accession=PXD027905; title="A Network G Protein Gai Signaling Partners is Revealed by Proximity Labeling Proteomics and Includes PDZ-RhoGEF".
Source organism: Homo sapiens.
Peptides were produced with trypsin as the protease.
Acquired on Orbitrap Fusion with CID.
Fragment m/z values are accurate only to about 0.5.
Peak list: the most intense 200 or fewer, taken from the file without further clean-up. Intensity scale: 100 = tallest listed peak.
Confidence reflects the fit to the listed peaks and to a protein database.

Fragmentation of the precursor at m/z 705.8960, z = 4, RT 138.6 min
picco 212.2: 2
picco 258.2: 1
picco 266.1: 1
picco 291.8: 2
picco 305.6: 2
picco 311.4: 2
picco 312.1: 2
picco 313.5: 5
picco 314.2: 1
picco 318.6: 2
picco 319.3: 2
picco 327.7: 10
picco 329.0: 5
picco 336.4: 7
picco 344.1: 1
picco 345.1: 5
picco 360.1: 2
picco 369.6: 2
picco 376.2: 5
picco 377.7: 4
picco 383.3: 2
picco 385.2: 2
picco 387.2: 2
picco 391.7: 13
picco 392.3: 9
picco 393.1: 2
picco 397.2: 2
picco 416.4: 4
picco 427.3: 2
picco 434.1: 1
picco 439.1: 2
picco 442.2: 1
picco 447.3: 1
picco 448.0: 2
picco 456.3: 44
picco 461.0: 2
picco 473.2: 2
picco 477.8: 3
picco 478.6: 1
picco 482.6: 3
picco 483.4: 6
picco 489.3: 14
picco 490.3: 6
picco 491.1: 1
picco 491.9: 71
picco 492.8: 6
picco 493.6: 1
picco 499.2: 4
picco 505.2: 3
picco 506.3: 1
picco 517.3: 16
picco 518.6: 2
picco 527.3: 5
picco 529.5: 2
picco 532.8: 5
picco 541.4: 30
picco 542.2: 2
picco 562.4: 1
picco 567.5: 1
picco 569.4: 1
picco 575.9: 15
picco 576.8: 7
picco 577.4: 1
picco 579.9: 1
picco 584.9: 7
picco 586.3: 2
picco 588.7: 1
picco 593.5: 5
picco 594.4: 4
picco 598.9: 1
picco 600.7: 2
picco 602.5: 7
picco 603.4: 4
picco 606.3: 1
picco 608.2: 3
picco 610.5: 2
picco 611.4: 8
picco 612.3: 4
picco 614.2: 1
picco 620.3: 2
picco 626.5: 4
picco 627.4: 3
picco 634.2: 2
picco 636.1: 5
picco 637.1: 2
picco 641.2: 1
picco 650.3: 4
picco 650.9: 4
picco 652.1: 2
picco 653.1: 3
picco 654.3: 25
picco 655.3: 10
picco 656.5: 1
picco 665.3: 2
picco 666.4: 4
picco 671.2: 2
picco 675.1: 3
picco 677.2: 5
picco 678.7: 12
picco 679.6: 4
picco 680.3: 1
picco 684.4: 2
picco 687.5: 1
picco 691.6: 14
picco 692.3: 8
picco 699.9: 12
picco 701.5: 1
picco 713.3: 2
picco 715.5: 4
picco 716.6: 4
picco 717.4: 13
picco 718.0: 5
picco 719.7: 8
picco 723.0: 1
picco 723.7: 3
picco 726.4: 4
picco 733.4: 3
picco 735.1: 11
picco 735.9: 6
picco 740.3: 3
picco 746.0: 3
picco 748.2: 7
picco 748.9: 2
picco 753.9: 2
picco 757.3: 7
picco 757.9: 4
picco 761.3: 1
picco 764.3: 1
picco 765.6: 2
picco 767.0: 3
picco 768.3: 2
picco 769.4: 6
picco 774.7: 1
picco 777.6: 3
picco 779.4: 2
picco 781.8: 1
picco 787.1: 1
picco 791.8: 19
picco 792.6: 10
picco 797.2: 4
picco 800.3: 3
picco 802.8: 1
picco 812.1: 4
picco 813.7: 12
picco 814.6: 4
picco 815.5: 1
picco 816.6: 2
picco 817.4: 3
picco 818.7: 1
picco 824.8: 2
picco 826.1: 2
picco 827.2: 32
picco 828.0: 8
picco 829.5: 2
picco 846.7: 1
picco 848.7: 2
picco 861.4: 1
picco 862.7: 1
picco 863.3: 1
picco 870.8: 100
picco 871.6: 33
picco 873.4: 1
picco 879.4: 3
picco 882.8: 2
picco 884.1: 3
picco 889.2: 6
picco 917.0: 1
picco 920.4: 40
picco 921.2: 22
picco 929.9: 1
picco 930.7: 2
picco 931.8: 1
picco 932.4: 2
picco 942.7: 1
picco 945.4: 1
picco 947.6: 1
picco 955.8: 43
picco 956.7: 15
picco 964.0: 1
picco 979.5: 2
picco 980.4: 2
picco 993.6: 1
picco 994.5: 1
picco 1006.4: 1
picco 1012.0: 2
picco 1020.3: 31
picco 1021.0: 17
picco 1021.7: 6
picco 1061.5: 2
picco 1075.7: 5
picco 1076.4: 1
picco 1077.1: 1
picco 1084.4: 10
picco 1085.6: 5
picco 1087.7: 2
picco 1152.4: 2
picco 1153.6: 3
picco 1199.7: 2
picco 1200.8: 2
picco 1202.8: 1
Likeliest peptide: [TMT6plex]-DATHQEAVSALLRPC[Carbamidomethyl]LELSLLVR
Estimated probability: 99%
Could also be: none in contention
Modified residues: a TMT 6/10/11-plex tag on the N-terminus and carbamidomethylation on C15
Molecular formula: C120[13C]4H211N34[15N]O37S
Monoisotopic mass: 2819.5530 Da
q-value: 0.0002
Organism: Homo sapiens
Peaks accounted for:
  327.7 b4++
  345.1 b1
  387.2 y3
  391.7 b5++
  456.3 b6++
  489.3 a3
  491.9 b7++
  517.3 b3
  541.4 b8++ or b13+++
  654.3 b4
  655.3 b4 isotope
  678.7 y11++
  735.1 y12++
  791.8 y13++
  827.2 y14++
  870.8 y15++
  920.4 y16++
  955.8 y17++
  1020.3 y18++
  1084.4 y19++